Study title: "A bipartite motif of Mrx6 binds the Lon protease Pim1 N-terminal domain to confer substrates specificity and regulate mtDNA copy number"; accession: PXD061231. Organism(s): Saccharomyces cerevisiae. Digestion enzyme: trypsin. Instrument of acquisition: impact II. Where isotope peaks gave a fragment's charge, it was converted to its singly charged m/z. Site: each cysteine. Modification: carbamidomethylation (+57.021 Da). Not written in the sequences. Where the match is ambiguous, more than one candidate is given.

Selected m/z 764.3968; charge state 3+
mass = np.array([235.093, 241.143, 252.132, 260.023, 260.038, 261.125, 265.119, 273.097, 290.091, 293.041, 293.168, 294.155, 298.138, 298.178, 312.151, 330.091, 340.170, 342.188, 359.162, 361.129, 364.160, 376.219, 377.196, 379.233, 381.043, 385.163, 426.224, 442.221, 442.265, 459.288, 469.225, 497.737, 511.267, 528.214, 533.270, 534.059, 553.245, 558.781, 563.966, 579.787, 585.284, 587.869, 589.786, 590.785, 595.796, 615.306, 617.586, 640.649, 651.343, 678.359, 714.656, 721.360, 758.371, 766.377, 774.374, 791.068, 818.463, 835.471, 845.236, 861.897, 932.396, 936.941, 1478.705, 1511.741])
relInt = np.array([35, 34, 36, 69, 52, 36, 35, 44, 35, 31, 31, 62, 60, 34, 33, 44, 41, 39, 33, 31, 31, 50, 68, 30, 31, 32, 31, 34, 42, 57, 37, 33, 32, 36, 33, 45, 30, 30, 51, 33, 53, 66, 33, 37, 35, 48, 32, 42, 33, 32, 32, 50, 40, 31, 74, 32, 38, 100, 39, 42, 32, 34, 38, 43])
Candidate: QTVMTNVYGVTYVGATFQIAK, 60%
Precursor neutral mass: 2290.169 Da
Assigned peaks:
| m/z | ion |
|---|---|
| 312.151 | b3-NH3+ |
| 442.221 | b4-H2O+ |
| 442.265 | y4-NH3+ |
| 459.288 | y4+ |
| 774.374 | b7+ |
| 835.471 | y8+ |